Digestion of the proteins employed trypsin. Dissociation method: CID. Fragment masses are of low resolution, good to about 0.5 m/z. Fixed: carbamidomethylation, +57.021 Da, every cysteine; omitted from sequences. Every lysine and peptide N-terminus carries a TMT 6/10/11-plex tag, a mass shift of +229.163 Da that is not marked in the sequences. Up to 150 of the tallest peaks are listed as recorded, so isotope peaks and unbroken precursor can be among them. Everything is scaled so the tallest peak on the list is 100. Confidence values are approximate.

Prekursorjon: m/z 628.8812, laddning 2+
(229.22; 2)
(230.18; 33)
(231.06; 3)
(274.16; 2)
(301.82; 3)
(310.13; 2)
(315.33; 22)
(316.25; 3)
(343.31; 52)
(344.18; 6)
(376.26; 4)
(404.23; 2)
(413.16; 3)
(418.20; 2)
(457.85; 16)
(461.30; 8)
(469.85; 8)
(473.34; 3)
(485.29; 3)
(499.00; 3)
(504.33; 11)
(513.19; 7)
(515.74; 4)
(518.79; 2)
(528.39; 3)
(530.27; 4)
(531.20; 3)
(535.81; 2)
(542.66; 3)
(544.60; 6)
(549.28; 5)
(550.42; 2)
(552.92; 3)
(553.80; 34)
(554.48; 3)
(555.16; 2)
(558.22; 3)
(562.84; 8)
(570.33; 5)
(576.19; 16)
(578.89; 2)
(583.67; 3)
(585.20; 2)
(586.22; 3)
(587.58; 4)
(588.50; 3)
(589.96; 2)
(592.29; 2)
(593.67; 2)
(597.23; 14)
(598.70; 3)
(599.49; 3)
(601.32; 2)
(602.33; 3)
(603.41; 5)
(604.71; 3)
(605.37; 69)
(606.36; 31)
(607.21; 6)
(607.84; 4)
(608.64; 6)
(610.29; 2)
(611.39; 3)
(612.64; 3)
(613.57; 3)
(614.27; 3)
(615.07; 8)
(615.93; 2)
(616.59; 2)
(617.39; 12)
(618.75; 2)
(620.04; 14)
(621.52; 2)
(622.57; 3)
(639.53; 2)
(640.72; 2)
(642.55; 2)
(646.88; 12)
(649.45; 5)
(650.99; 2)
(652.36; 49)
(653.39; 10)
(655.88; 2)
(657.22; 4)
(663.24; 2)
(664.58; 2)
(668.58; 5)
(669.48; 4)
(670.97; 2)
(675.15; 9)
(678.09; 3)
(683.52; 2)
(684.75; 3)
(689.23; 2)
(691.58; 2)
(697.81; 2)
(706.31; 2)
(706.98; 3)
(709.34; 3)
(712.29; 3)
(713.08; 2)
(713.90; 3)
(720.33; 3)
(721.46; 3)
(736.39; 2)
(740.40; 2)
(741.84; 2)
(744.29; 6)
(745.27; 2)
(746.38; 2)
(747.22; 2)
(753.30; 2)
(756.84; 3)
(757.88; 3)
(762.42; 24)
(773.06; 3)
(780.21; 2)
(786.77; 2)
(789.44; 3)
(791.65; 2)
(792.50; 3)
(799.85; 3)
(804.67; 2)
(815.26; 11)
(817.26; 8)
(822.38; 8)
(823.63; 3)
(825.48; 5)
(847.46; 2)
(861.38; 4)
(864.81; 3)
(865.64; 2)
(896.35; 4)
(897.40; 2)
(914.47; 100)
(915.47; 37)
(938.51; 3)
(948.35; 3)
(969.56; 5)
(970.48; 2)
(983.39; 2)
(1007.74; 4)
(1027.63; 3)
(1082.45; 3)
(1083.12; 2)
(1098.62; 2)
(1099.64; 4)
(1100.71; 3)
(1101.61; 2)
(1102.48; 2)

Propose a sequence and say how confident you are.
  LPPDGLFLR (confidence 99%)

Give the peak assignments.
315.33,a1
343.31,b1
457.85,y8++
605.37,y5
606.36,y5 M+1
620.04,prec-H2O++
652.36,b4
653.39,b4 M+1
709.34,b5
720.33,y6
822.38,b6
914.47,y8
915.47,y8 M+1
969.56,b7
970.48,b7 M+1

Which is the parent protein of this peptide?
Leucine-rich repeat and fibronectin type III domain-containing protein 1 (LRFN1, Q9P244), residues 225 to 233.